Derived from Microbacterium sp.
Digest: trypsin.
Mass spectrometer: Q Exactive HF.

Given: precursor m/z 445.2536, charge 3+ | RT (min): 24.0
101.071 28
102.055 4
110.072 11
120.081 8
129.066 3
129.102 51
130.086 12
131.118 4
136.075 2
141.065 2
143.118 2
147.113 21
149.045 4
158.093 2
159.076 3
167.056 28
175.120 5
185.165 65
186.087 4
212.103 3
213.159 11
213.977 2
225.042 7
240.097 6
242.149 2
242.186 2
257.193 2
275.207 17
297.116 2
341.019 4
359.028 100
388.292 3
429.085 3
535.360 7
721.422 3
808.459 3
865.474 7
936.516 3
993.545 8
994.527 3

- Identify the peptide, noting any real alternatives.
  * VIQGAGSGEFLKK (prob. 99%)

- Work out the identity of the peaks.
  147.113 y1, 275.207 y2, 388.292 y3, 535.360 y4, 721.422 y6, 808.459 y7, 865.474 y8, 936.516 y9, 993.545 y10, 213.159 b2, 129.102 y1-H2O, 130.086 y1-NH3, 185.165 a2, 186.087 internal GAG, 101.071 immonium Q, 102.055 immonium E, 120.081 immonium F

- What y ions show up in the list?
  y1, y2, y3, y4, y6, y7, y8, y9 and y10.

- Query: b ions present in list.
  b2.

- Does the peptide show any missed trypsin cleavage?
  Cleavage was missed after K12, for a total of 1.

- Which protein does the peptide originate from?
  Multifunctional oxoglutarate decarboxylase/oxoglutarate dehydrogenase thiamine pyrophosphate-binding subunit/dihydrolipoyllysine-residue succinyltransferase subunit (F6W70_06085, A0AAD3ZZE2, Microbacterium maritypicum), residues 333 to 345; number of other genes with the same peptide: 4.